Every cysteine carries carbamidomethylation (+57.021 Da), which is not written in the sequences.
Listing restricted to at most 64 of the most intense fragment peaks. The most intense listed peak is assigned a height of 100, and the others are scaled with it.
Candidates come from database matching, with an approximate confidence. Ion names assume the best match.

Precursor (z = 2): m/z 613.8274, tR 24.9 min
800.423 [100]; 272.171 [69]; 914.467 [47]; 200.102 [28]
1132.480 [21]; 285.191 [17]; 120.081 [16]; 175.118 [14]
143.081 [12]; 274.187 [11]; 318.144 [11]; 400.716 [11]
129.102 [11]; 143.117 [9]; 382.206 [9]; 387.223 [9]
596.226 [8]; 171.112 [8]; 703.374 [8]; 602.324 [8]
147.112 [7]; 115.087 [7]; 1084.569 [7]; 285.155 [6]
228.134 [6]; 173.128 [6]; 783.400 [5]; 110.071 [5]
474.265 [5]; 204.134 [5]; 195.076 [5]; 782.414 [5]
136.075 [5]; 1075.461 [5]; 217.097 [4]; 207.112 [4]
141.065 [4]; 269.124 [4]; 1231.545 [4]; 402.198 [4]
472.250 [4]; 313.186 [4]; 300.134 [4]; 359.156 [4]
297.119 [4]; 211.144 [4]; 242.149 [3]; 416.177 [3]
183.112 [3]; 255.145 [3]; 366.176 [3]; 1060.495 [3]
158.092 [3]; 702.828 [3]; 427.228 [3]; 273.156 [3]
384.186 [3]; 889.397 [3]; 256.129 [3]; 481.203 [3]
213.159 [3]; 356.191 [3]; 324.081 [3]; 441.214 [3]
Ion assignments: y7 (800.423) | y8 (914.467) | b3 (200.102) | a4 (285.191) | y1 (175.118) | b2 (143.081) | y2 (274.187) | y7++ (400.716) | GL-CO internal (143.117) | GLNP internal (382.206) | GL internal (171.112) | y6 (703.374) | y5 (602.324) | a2 (115.087) | y10 (1084.569) | GLN internal (285.155) | LN internal (228.134) | y7-NH3 (783.400) | y4 (474.265) | y7-H2O (782.414) | b4 (313.186) | AGL internal (242.149) | y1-NH3 (158.092) | b5 (427.228) | AGLN internal (356.191)
Peptide call: AAGLNPTQAEVR
Est. probability: 99%
Runners-up: none in contention
Mods: none | Chemical formula: C51H87N17O18 | Monoisotopic mass: 1225.6415 Da | Precursor mass error: -1.0 ppm | Bonds covered: 9 of 11 | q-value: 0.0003 | From protein: Myosin-2 essential light chain-like (LOC116291873, A0A6P8HQL0) | Residues: 40-51 | Observed mass: 1225.640 Da

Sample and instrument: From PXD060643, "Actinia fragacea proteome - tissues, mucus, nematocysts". This one is from Actinia fragacea. Recorded for this sample: extract: SDT buffer protein extract, trypsin digest. Protein cleavage by trypsin. The instrument was Q Exactive HF, and the fragmentation method was HCD.